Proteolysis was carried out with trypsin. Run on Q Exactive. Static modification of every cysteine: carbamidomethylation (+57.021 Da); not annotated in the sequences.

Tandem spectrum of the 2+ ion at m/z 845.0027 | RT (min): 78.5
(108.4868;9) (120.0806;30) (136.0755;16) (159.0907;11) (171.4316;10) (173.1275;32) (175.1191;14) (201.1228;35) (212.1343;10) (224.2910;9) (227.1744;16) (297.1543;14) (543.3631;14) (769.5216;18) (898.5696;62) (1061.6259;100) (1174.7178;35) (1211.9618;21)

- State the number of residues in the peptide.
  It contains 15 residues.

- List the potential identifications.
  SILNSLYELLAALIR
Certainty: confident

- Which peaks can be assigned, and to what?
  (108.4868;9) [unknown] (120.0806;30) [unknown] (136.0755;16) [immonium Y] (159.0907;11) [unknown] (171.4316;10) [unknown] (173.1275;32) [a2] (175.1191;14) [y1] (201.1228;35) [b2] (212.1343;10) [unknown] (224.2910;9) [unknown] (227.1744;16) [internal IL] (297.1543;14) [unknown] (543.3631;14) [y5] (769.5216;18) [y7] (898.5696;62) [y8] (1061.6259;100) [y9] (1174.7178;35) [y10] (1211.9618;21) [unknown]